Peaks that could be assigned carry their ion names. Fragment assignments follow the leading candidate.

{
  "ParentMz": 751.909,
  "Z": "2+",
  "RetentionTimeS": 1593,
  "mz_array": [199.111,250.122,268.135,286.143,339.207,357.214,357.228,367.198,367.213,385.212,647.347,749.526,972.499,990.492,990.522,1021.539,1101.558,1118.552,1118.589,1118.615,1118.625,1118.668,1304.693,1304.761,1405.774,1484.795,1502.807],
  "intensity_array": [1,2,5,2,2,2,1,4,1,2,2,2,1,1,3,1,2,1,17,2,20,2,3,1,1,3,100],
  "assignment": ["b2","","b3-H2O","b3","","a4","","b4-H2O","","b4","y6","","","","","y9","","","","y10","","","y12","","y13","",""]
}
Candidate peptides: {"PTSVPAFRPGAQFK": "90%"}
Modified residues: none | Formula: C70H107N19O18 | Calculated monoisotopic mass: 1501.8041 Da | Bond coverage: 6 of 13

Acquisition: Peptides were produced with trypsin as the protease. Note that the instrument was TripleTOF 5600.